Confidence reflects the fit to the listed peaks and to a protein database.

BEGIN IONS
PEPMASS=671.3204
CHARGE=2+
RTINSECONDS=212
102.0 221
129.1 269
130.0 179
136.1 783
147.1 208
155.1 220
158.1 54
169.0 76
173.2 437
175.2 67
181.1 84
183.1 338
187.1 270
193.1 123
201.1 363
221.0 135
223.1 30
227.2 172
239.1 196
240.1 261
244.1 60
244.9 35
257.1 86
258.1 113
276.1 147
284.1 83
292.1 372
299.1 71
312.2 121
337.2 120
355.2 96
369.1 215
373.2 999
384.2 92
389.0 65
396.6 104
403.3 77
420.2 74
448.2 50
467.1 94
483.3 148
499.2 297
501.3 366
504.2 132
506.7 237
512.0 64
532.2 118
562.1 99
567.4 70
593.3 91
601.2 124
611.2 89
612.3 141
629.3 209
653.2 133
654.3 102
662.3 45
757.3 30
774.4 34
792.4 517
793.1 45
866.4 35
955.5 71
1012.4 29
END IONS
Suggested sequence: EAEGYYQKPEK (high, 99%)
Calculated monoisotopic mass: 1340.6248 Da | Explained intensity: 58% | Bond coverage: 9 of 10 | Precursor neutral mass: 1340.626 Da | Residues the ladder does not order: E1-A2
Annotation: a1 at 102.0, y1-H2O at 129.1, imm. Y at 136.1, y1 at 147.1, a2 at 173.2, b2-H2O at 183.1, b2 at 201.1, y2-H2O at 258.1, y2 at 276.1, y3-H2O at 355.2, b4-H2O at 369.1, y3 at 373.2, y6(2+) at 396.6, y4-H2O at 483.3, y4 at 501.3, y8(2+) at 506.7, b5-H2O at 532.2, y5-NH3 at 612.3, y5 at 629.3, prec-H2O(2+) at 662.3, y6-H2O at 774.4, y6 at 792.4, y7 at 955.5, y8 at 1012.4

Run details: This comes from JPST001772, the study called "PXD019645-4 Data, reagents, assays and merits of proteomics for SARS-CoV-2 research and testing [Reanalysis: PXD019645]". The protease used was trypsin. Instrument = Orbitrap Fusion Lumos. The fragment scans are low resolution (about ±0.5 m/z).